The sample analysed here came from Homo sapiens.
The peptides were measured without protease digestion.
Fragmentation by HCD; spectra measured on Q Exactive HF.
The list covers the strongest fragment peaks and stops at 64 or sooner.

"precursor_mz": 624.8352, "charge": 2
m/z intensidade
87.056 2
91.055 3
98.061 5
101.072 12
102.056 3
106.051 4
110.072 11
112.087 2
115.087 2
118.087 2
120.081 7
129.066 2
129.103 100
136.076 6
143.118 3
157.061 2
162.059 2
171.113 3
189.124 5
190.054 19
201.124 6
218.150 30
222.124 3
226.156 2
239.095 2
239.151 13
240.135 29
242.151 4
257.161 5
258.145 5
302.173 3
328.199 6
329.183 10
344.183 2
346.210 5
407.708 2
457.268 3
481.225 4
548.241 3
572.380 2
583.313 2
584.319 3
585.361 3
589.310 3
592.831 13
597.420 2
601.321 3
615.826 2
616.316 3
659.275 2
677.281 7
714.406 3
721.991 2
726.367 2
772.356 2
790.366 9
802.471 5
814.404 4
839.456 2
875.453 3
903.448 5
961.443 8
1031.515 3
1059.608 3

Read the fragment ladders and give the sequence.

From precursor m/z 624.8352 and charge 2+, the neutral mass comes to 1247.656 Da.

Stepping through the y ions from the C-terminus, beginning from water plus a proton (19.018):
y2 218.150: +199.132 = a gap, perhaps A + K
y3 346.210: +128.060 = Q
y5 572.380: +226.170 = possibly L/I + L/I
y7 802.471: +230.091 = a gap, perhaps E + T, or M + V
y9 1059.608: +257.137 = a gap, perhaps E + K, or R + T
Delta (MH+ - last y): 189.06 = M(+15.99) with the terminal +42.01

The b series goes from the N-terminus, and its starting value is a proton (1.007):
b1 190.054: +189.047 = M(+15.99) with the terminal +42.01
b? 548.241: +358.187 = a gap, not read here
b? 677.281: +129.040 = E
b? 790.366: +113.085 = L/I
b? 903.448: +113.082 = L/I
b? 1031.515: +128.067 = Q
Interval from the last b ion to the full peptide (MH+ less H2O): 199.14 = a gap, perhaps A + K

Across the two ladders, b 548.241 to the complement of y 802.471: 101.04 = T

These singly charged ions give only part of the sequence: [Acetyl]-M[Oxidation][257.137 Da]TELLQ[199.132 Da]. I and L are not distinguished.

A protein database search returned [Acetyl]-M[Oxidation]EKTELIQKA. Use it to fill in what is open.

Gap 257.137 -> EK (257.138)
Gap 199.132 -> KA (199.132)
Peptide mass: 1247.643 Da (calculated).

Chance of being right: 99%
Assignments: 101.07 = Q immonium; 102.06 = E immonium; 162.06 = a1; 190.05 = b1; 201.12 = y2-NH3; 218.15 = y2; 328.20 = y3-H2O; 329.18 = y3-NH3; 344.18 = internal TEL; 346.21 = y3; 457.27 = y8-NH3^2; 548.24 = b4; 572.38 = y5; 592.83 = precursor-CH4SO^2; 615.83 = precursor-H2O^2; 616.32 = precursor-NH3^2; 659.28 = b5-H2O; 677.28 = b5; 726.37 = b6-CH4SO; 772.36 = b6-H2O; 790.37 = b6; 802.47 = y7; 839.46 = b7-CH4SO; 875.45 = a7; 903.45 = b7; 1031.52 = b8; 1059.61 = y9